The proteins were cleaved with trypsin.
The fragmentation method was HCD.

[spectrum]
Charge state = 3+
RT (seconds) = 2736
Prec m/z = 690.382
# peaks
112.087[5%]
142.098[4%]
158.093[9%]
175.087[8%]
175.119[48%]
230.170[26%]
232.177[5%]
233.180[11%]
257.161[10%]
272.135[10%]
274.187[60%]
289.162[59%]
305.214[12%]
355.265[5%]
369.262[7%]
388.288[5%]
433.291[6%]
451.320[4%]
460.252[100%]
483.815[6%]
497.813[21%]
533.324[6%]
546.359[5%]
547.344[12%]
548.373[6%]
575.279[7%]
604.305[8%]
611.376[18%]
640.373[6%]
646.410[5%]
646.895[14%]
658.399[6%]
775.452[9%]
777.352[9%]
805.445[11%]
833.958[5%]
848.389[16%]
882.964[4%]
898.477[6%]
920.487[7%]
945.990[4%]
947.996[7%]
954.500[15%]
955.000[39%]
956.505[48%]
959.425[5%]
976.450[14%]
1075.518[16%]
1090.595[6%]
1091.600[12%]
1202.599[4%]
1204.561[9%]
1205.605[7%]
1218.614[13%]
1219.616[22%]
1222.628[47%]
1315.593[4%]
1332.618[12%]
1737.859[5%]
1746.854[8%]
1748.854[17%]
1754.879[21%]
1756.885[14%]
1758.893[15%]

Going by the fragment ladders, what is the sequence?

The precursor at m/z 690.382, charge 3+, has a neutral mass of 2068.124 Da.

Series: y; read from: C-terminus; start: water plus a proton (19.018):
y1 175.119: +156.101 = R
y2 274.187: +99.068 = V
y? 460.252: +186.065 = maybe W, or A + D, or E + G; order not shown
y? 575.279: +115.027 = D
y? 777.352: +202.073 = maybe A + M, or D + S; order not shown
y? 848.389: +71.037 = A
y? 976.450: +128.061 = Q
y? 1075.518: +99.068 = V
y? 1204.561: +129.043 = E
y? 1332.618: +128.057 = Q
How far from the last y ion to MH+? 736.51 = K(+304.21) with the terminal +304.21

These steps get as far as (tmtpro)-K(tmtpro)QEVQA[202.073]D[186.065]VR, leaving the gaps open.

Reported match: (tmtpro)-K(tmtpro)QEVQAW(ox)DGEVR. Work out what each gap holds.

W(ox) weighs 202.074, for the gap of 202.073.
GE weighs 186.064, for the gap of 186.065.
The peptide's calculated mass is 2068.120 Da.

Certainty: fairly high
Explained peaks: 460.252 (y_4); 274.187 (y_2); 175.119 (y_1); 497.813 (b_3++); 611.376 (b_5++); 1075.518 (y_9); 848.389 (y_7); 646.895 (b_6++); 976.450 (y_8); 547.344 (b_4++); 305.214 (tag ion); 1332.618 (y_11); 805.445 (b_8++); 257.161 (y_2-NH3); 1204.561 (y_10); 158.093 (y_1-NH3); 777.352 (y_6); 575.279 (y_5); 369.262 (b_1++); 898.477 (b_10++); 433.291 (b_2++); 112.087 (imm. R-NH3); 833.958 (b_9++); 959.425 (y_8-NH3); 1315.593 (y_11-NH3)